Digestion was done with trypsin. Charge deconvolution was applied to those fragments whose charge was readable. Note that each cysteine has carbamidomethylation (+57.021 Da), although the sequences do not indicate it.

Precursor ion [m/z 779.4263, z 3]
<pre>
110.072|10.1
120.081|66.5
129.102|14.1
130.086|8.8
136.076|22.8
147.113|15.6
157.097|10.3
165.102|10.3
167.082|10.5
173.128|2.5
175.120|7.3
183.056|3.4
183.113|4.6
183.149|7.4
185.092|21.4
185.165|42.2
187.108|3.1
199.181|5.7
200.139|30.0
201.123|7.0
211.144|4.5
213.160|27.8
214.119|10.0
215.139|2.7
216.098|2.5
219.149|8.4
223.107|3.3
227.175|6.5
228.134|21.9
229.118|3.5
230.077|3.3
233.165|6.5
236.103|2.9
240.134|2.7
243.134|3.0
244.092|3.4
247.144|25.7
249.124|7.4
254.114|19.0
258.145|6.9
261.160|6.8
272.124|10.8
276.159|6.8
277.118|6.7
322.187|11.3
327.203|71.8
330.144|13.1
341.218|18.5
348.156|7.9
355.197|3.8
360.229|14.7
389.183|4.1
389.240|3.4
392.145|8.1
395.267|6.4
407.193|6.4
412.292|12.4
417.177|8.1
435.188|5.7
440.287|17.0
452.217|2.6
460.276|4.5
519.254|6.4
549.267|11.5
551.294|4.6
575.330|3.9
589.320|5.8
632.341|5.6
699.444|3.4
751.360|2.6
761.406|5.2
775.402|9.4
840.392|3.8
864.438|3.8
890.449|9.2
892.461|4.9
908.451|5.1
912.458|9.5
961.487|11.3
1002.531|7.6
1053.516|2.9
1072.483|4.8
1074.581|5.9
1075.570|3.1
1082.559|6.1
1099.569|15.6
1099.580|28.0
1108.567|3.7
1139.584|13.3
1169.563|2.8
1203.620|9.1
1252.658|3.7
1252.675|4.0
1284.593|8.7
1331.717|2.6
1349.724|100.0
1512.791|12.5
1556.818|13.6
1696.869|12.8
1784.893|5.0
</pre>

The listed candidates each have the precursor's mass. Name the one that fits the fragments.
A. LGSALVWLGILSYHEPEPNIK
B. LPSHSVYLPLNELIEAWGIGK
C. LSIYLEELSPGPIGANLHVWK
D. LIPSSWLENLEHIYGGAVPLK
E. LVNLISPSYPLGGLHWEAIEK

The peptide is LVNLISPSYPLGGLHWEAIEK (E).

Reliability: 0.99
Matched peaks:
110.072 immonium H
129.102 y1-H2O
130.086 y1-NH3
136.076 immonium Y
147.113 y1
185.165 a2
213.160 b2
228.134 LGG internal
254.114 SPS-H2O internal
258.145 y2-H2O
272.124 SPS internal
276.159 y2
327.203 b3
330.144 PSY-H2O internal
341.218 NLI internal
348.156 PSY internal
389.240 y3
412.292 a4
435.188 SPSY internal
440.287 b4
460.276 y4
575.330 PLGGLH internal
589.320 y5
775.402 y6
892.461 y16++
912.458 y7
1082.559 y9
1139.584 y10
1252.675 y11
1331.717 y12-H2O
1349.724 y12
1512.791 y13
1696.869 y15